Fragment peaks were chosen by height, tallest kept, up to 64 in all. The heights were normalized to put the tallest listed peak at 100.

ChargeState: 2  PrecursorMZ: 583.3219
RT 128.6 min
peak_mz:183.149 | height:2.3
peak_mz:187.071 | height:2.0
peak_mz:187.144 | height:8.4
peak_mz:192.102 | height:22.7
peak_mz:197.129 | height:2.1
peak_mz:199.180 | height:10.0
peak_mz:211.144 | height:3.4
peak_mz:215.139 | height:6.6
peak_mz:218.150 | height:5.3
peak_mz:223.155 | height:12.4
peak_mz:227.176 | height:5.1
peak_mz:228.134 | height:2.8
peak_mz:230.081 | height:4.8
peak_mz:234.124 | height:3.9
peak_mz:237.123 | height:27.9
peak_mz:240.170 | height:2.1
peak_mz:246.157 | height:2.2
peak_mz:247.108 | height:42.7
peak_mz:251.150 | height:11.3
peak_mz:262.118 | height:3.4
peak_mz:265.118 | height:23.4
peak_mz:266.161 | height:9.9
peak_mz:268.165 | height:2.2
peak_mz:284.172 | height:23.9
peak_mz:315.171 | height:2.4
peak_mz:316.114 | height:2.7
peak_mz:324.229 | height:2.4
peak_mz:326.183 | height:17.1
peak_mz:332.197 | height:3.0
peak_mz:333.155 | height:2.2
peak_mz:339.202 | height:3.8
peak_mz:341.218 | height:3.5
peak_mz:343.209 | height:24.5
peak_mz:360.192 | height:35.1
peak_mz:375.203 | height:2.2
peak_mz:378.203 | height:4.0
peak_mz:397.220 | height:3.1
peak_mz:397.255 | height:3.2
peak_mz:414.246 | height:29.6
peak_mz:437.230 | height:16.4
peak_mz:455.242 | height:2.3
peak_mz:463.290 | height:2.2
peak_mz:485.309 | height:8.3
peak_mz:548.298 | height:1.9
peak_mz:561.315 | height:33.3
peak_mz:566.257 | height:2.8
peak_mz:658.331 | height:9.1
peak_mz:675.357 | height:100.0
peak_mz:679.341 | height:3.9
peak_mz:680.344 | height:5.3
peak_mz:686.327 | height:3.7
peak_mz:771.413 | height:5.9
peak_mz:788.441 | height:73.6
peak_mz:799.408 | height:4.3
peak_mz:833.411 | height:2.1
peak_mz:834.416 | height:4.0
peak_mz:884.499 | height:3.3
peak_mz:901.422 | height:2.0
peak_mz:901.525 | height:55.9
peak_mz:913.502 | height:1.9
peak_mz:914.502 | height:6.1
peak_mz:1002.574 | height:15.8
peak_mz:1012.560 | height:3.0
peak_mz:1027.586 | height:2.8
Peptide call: YTLLNFAPAR
P(correct): 99%
Molecular formula: C55H84N14O14; Bond coverage: 8 of 9; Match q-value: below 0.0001; Source protein: Glycosyltransferase (CT0344, Q8KFI2); Taxon: Chlorobaculum tepidum; Observed mass: 1164.629 Da; Order not fixed by the main ion series: A9-R10
Ion assignments: y2 (246.16), y3 (343.21), y4 (414.25), y5 (561.32), y6 (675.36), y7 (788.44), y8 (901.53), y9 (1002.57), b2 (265.12), b3 (378.20), y3-NH3 (326.18), y4-NH3 (397.22), y6-NH3 (658.33), y7-NH3 (771.41), y8-NH3 (884.50), b2-H2O (247.11), b3-H2O (360.19), a2 (237.12), internal TL-CO (187.14), internal TL-H2O (197.13), internal LL-CO (199.18), internal TL (215.14), internal LL (227.18), internal LN (228.13), internal NF-CO (234.12), internal NF (262.12), internal NFA (333.16), internal LLN (341.22), internal LNF (375.20)

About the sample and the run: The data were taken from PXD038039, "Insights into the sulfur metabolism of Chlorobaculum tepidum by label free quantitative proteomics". Origin (species): Chlorobaculum tepidum TLS. The sample: material: whole cell lysate; time: 40 hours post incubation. Proteins were subjected to digestion with trypsin. Fragmentation by HCD.